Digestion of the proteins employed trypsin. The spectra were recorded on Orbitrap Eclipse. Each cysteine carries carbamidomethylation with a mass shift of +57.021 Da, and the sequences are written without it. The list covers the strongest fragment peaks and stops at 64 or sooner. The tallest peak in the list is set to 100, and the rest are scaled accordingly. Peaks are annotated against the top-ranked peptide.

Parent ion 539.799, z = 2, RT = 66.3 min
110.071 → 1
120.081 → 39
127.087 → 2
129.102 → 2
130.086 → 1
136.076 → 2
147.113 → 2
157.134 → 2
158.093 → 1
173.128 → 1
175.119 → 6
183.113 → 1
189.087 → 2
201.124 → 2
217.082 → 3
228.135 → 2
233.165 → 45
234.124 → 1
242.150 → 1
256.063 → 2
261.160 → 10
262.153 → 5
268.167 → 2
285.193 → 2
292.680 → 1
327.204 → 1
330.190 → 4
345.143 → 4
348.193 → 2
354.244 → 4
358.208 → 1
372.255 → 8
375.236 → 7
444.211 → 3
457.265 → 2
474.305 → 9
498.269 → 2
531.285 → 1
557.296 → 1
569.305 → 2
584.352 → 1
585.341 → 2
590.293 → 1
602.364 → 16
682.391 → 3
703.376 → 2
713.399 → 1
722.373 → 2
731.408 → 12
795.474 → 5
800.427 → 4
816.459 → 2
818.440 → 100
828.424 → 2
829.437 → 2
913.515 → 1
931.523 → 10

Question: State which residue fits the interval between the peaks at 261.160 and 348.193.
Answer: Gap of 87.033 observed, consistent with residue mass 87.032 for serine (S).

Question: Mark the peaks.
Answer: y1 = 175.12 | y2 = 262.15 | y3 = 375.24 | y4 = 474.31 | y5 = 602.36 | y6 = 731.41 | y7 = 818.44 | y8 = 931.52 | b2 = 261.16 | b3 = 348.19 | y1-NH3 = 158.09 | y3-NH3 = 358.21 | y5-H2O = 584.35 | y5-NH3 = 585.34 | y5-H2O++ = 292.68 | y6-H2O = 713.40 | y8-H2O = 913.52 | y8-H2O++ = 457.27 | b7-NH3 = 800.43 | a2 = 233.17 | parent-NH3++ = 531.29 | int. LS-CO = 173.13 | int. LS-H2O = 183.11 | int. SE-CO = 189.09 | int. LS = 201.12 | int. SE = 217.08 | int. QV = 228.14 | int. SEQ = 345.14 | int. SEQV = 444.21 | imm(F) = 120.08

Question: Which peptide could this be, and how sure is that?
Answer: FLSEQVLSR
Confidence in the match: confident